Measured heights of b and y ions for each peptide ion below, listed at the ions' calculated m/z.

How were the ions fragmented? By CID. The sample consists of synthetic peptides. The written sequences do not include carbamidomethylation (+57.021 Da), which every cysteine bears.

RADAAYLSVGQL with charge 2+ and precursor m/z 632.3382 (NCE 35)
228.146 1 b2
260.160 5 y2
317.182 24 y3
324.659 1 b6²⁺
343.172 2 b3
381.201 3 b7²⁺
414.210 3 b4
416.250 38 y4
424.717 5 b8²⁺
474.251 19 b9²⁺
485.247 29 b5
503.282 98 y5
566.791 48 b11²⁺
616.366 29 y6
648.310 39 b6
761.394 100 b7
779.430 15 y7
848.426 49 b8
850.467 4 y8
921.504 1 y9
947.495 96 b9
1004.516 19 b10
1036.531 1 y10
1132.575 3 b11

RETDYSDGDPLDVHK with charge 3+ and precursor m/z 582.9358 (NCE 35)
194.103 1 b3²⁺
284.172 4 y2
286.151 2 b2
306.179 1 y5²⁺
333.148 3 b5²⁺
354.706 100 y6²⁺
376.664 5 b6²⁺
383.240 8 y3
387.199 3 b3
412.219 5 y7²⁺
434.178 4 b7²⁺
440.730 22 y8²⁺
498.243 21 y9²⁺
498.267 21 y4
502.226 36 b4
520.202 13 b9²⁺
541.759 7 y10²⁺
568.728 5 b10²⁺
611.351 17 y5
623.291 13 y11²⁺
625.270 2 b11²⁺
665.289 41 b5
680.804 1 y12²⁺
682.784 7 b12²⁺
708.404 82 y6
731.328 1 y13²⁺
732.318 3 b13²⁺
752.321 22 b6
795.850 1 y14²⁺
800.847 20 b14²⁺
823.431 7 y7
867.348 22 b7
880.452 10 y8
924.369 6 b8
995.479 5 y9
1039.396 53 b9
1082.511 1 y10
1136.449 1 b10
1245.575 1 y11
1249.533 1 b11
1364.560 1 b12
1463.629 1 b13

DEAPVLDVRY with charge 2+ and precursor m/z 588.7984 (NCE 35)
182.081 2 y1
245.077 41 b2
316.114 35 b3
338.182 12 y2
382.719 1 y6²⁺
413.167 2 b4
431.245 81 y7²⁺
437.251 13 y3
466.764 40 y8²⁺
498.261 16 b9²⁺
512.235 7 b5
531.285 1 y9²⁺
552.278 22 y4
625.319 15 b6
665.362 17 y5
740.346 7 b7
764.430 4 y6
839.415 8 b8
861.483 100 y7
932.520 16 y8
995.516 6 b9

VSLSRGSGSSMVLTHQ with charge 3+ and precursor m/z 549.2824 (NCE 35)
187.108 8 b2
193.095 1 y3²⁺
249.637 2 y4²⁺
272.166 1 b5²⁺
284.135 13 y2
299.171 9 y5²⁺
300.192 1 b3
344.193 2 b7²⁺
364.692 8 y6²⁺
372.704 1 b8²⁺
385.183 42 y3
387.224 4 b4
408.208 8 y7²⁺
416.220 7 b9²⁺
451.724 2 y8²⁺
459.736 13 b10²⁺
480.234 6 y9²⁺
498.267 100 y4
525.256 53 b11²⁺
543.325 3 b5
552.261 1 y11²⁺
597.336 69 y5
600.346 2 b6
630.312 3 y12²⁺
631.332 25 b13²⁺
673.828 20 y13²⁺
681.856 17 b14²⁺
687.378 4 b7
728.376 19 y6
730.370 65 y14²⁺
744.400 7 b8
750.385 88 b15²⁺
773.886 51 y15²⁺
815.408 8 y7
831.432 8 b9
902.440 2 y8
918.464 10 b10
959.461 2 y9
1046.494 1 y10
1049.504 12 b11
1103.515 1 y11
1148.573 2 b12
1261.657 1 b13
1362.705 1 b14

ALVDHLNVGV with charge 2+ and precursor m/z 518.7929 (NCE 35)
175.108 35 y2
185.128 8 b2
274.176 29 y3
284.197 2 b3
319.685 1 y6²⁺
325.187 1 b6²⁺
377.198 1 y7²⁺
382.208 3 b7²⁺
388.219 3 y4
399.224 1 b4
426.732 6 y8²⁺
431.743 15 b8²⁺
460.253 51 b9²⁺
483.274 2 y9²⁺
501.303 14 y5
536.283 2 b5
638.362 2 y6
649.367 6 b6
753.389 9 y7
763.410 64 b7
852.457 26 y8
862.478 100 b8
919.500 33 b9
965.541 1 y9

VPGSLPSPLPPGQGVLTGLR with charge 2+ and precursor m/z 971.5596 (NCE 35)
288.203 1 y2
341.182 1 b4
345.224 2 y3
446.272 3 y4
454.266 11 b5
499.293 1 y10²⁺
547.819 22 y11²⁺
551.319 1 b6
559.356 4 y5
604.362 1 y12²⁺
638.351 6 b7
652.888 5 y13²⁺
658.425 1 y6
696.404 1 y14²⁺
715.446 6 y7
744.930 36 y15²⁺
801.472 7 y16²⁺
843.505 1 y8
844.988 1 y17²⁺
848.488 34 b9
873.499 2 y18²⁺
900.526 2 y9
922.025 21 y19²⁺
945.540 2 b10
997.579 9 y10
1042.593 1 b11
1094.632 100 y11
1099.615 1 b12
1207.716 2 y12
1227.673 2 b13
1284.695 1 b14
1304.769 29 y13
1383.763 2 b15
1391.801 6 y14
1488.853 75 y15
1496.847 2 b16
1597.895 2 b17
1601.937 1 y16
1654.916 1 b18
1745.991 2 y18
1768.000 2 b19
1843.044 1 y19

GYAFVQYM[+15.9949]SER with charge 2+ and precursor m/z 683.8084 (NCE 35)
221.092 7 b2
292.129 18 b3
304.162 2 y2
351.150 1 y5²⁺
391.194 19 y3
415.179 1 y6²⁺
439.198 19 b4
464.713 4 y7²⁺
538.229 75 y4
538.247 75 y8²⁺
538.266 75 b5
573.766 25 y9²⁺
655.298 2 y10²⁺
666.325 29 b6
701.292 52 y5
829.351 100 y6
829.388 100 b7
928.419 60 y7
976.423 19 b8
1063.455 4 b9
1075.488 29 y8
1146.525 8 y9
1192.498 6 b10

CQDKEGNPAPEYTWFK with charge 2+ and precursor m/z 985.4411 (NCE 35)
289.096 2 b2
294.181 3 y2
404.123 7 b3
465.193 1 b8²⁺
480.261 8 y3
500.711 1 b9²⁺
521.256 1 y8²⁺
532.218 4 b4
549.238 1 b10²⁺
569.782 1 y9²⁺
581.308 12 y4
613.759 1 b11²⁺
655.314 1 y11²⁺
661.261 6 b5
695.291 1 b12²⁺
718.282 6 b6
744.372 15 y5
783.883 17 y13²⁺
832.325 41 b7
838.854 3 b14²⁺
841.396 10 y14²⁺
873.414 3 y6
905.426 2 y15²⁺
912.388 8 b15²⁺
929.378 27 b8
970.467 72 y7
1000.415 15 b9
1041.504 8 y8
1097.468 1 b10
1138.557 100 y9
1226.511 8 b11
1252.600 11 y10
1309.621 38 y11
1389.574 7 b12
1438.664 16 y12
1490.622 6 b13
1566.759 4 y13
1676.701 6 b14
1681.786 3 y14
1823.769 2 b15